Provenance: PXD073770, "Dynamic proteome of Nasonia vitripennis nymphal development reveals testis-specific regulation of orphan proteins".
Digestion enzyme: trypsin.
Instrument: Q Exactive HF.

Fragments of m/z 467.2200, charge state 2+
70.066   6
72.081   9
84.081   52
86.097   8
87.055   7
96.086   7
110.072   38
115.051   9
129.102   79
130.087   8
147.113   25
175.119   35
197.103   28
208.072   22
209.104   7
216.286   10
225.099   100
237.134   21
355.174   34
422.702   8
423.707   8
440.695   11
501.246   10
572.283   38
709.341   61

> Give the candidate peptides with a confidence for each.
SHHAYYR - high

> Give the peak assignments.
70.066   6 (unassigned)
72.081   9 (unassigned)
84.081   52 (unassigned)
86.097   8 (unassigned)
87.055   7 (unassigned)
96.086   7 (unassigned)
110.072   38 (Imm-H)
115.051   9 (unassigned)
129.102   79 (unassigned)
130.087   8 (unassigned)
147.113   25 (unassigned)
175.119   35 (y1)
197.103   28 (a2)
208.072   22 (unassigned)
209.104   7 (int. HA)
216.286   10 (unassigned)
225.099   100 (b2)
237.134   21 (unassigned)
355.174   34 (y5(2+))
422.702   8 (unassigned)
423.707   8 (y6(2+))
440.695   11 (unassigned)
501.246   10 (y3)
572.283   38 (y4)
709.341   61 (y5)

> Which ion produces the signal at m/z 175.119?
m/z 175.119 represents y1, namely the last residue (R), charge 1+.

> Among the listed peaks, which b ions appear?
b2.

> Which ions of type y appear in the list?
y1, y3, y4, y5 and y6.